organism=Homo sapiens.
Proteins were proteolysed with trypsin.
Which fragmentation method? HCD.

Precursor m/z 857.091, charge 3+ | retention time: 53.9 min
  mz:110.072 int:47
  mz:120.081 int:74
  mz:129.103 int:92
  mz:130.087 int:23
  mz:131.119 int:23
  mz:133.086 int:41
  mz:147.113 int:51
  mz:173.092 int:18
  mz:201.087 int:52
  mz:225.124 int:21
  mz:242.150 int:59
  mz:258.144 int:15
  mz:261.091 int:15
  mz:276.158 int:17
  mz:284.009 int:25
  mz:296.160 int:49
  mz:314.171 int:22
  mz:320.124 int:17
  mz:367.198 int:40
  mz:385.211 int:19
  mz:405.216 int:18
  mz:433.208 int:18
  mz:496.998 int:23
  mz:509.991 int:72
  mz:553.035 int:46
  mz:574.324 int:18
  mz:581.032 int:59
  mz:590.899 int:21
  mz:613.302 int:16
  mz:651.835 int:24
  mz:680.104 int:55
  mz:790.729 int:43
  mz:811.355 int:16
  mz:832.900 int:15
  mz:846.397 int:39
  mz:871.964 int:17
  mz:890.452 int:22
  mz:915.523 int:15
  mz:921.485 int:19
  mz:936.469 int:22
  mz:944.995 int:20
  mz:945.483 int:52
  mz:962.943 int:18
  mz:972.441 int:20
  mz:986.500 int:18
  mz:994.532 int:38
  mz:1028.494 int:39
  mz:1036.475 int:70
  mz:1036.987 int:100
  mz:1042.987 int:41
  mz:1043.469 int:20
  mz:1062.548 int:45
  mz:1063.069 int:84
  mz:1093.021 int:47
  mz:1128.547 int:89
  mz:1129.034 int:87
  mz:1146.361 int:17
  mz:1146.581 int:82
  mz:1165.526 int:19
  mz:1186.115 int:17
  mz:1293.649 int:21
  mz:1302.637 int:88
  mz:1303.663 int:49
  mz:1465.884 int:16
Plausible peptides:
1. EAIAIFMEHSFKDENQEFQKK | high
Modified residues: none
Elemental formula: C115H173N29O36S
Bonds covered: 10 of 20
Organism: Homo sapiens
Measured neutral mass: 2568.251 Da
Peak assignments:
  mz:110.072 int:47 immonium H
  mz:120.081 int:74 immonium F
  mz:129.103 int:92 y(1)-H2O
  mz:130.087 int:23 y(1)-NH3
  mz:131.119 int:23 unknown
  mz:133.086 int:41 unknown
  mz:147.113 int:51 y(1)
  mz:173.092 int:18 a(2)
  mz:201.087 int:52 b(2)
  mz:225.124 int:21 unknown
  mz:242.150 int:59 unknown
  mz:258.144 int:15 unknown
  mz:261.091 int:15 unknown
  mz:276.158 int:17 unknown
  mz:284.009 int:25 unknown
  mz:296.160 int:49 b(3)-H2O
  mz:314.171 int:22 b(3)
  mz:320.124 int:17 unknown
  mz:367.198 int:40 b(4)-H2O
  mz:385.211 int:19 b(4)
  mz:405.216 int:18 unknown
  mz:433.208 int:18 unknown
  mz:496.998 int:23 unknown
  mz:509.991 int:72 unknown
  mz:553.035 int:46 unknown
  mz:574.324 int:18 unknown
  mz:581.032 int:59 unknown
  mz:590.899 int:21 unknown
  mz:613.302 int:16 unknown
  mz:651.835 int:24 unknown
  mz:680.104 int:55 unknown
  mz:790.729 int:43 unknown
  mz:811.355 int:16 unknown
  mz:832.900 int:15 y(13)^2+
  mz:846.397 int:39 unknown
  mz:871.964 int:17 unknown
  mz:890.452 int:22 unknown
  mz:915.523 int:15 unknown
  mz:921.485 int:19 y(7)
  mz:936.469 int:22 unknown
  mz:944.995 int:20 unknown
  mz:945.483 int:52 unknown
  mz:962.943 int:18 y(15)^2+
  mz:972.441 int:20 unknown
  mz:986.500 int:18 unknown
  mz:994.532 int:38 unknown
  mz:1028.494 int:39 unknown
  mz:1036.475 int:70 y(16)^2+
  mz:1036.987 int:100 unknown
  mz:1042.987 int:41 unknown
  mz:1043.469 int:20 unknown
  mz:1062.548 int:45 unknown
  mz:1063.069 int:84 unknown
  mz:1093.021 int:47 y(17)^2+
  mz:1128.547 int:89 y(18)^2+
  mz:1129.034 int:87 unknown
  mz:1146.361 int:17 unknown
  mz:1146.581 int:82 unknown
  mz:1165.526 int:19 y(9)
  mz:1186.115 int:17 unknown
  mz:1293.649 int:21 y(10)
  mz:1302.637 int:88 unknown
  mz:1303.663 int:49 unknown
  mz:1465.884 int:16 unknown